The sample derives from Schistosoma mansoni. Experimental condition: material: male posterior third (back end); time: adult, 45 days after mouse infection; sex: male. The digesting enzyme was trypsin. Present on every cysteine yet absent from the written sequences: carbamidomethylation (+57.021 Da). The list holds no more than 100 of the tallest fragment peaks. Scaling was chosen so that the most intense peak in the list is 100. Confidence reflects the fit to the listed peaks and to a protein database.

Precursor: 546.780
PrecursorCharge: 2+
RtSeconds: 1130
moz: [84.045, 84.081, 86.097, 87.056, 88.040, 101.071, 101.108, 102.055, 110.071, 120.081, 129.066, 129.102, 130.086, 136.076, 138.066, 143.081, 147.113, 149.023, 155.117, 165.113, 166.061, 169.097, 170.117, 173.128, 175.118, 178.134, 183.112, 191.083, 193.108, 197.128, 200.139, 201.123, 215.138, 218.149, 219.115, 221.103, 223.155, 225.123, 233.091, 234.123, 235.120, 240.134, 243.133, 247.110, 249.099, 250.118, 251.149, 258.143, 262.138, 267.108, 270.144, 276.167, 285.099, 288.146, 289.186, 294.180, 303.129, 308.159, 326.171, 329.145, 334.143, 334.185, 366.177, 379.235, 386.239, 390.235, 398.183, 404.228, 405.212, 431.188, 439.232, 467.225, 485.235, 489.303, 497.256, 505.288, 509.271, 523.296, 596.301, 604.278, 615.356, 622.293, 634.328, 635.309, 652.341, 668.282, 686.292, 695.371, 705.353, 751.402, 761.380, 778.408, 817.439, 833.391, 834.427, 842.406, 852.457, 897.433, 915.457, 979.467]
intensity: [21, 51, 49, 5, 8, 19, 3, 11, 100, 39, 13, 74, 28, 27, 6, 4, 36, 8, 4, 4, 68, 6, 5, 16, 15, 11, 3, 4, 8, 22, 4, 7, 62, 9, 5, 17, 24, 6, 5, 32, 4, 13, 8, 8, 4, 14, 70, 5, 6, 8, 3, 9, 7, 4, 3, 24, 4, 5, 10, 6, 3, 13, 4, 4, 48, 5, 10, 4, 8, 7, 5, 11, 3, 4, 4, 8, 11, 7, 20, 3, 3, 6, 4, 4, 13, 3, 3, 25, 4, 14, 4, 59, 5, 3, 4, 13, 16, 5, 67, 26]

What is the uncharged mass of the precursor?
1091.545 Da, i.e. (m/z − 1.00728) × 2.

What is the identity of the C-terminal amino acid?
K (lysine).

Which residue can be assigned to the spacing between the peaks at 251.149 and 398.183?
Observed 147.034, residue mass 147.035, matched to methionine (M) with oxidation.

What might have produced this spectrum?
IHM[+15.9949]VSSQFK (99%)

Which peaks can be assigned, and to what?
y(1) (147.113), y(2) (294.180), y(4) (509.271), y(5) (596.301), y(6) (695.371), y(7) (842.406), y(8) (979.467), b(2) (251.149), b(3) (398.183), b(4) (497.256), y(1)-H2O (129.102), y(1)-NH3 (130.086), y(3)-H2O (404.228), y(3)-NH3 (405.212), y(7)-CH4SO (778.408), b(3)-CH4SO (334.185), a(2) (223.155), int(SSQ) (303.129), int(M[+15.9949]VS) (334.143), imm(Q-NH3) (84.045), imm(K-NH3) (84.081), imm(L/I) (86.097), imm(Q) (101.071), imm(K) (101.108), imm(H) (110.071), imm(F) (120.081)

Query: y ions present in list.
y1, y2, y4, y5, y6, y7 and y8.

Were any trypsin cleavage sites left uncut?
No site was missed.